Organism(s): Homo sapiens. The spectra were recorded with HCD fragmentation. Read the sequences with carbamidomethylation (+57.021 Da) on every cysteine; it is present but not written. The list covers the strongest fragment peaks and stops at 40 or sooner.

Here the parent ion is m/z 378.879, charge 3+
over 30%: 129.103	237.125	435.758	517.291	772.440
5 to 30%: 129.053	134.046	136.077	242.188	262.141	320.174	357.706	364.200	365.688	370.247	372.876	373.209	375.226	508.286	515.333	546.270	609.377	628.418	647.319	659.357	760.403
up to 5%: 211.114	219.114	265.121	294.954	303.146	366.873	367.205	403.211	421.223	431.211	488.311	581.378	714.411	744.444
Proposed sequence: TYRPELIKD [0.99]
Modifications: none | Monoisotopic mass: 1133.6081 Da | Bonds covered: 7 of 8 | Protein: D-aminoacyl-tRNA deacylase 1 (DTD1, Q8TEA8)
Peak annotations:
134.046,y1
136.077,imm. Y
211.114,b3++
237.125,a2
242.188,int(IK)
262.141,y2
265.121,b2
320.174,int(YR)
357.706,y6++
372.876,p-H2O+++
373.209,p-H2O+++ M+1
375.226,y3
403.211,b3-H2O
421.223,b3
435.758,y7++
488.311,y4
508.286,y8-H2O++
517.291,y8++
546.270,int(YRPE)
647.319,b5
714.411,y6
760.403,b6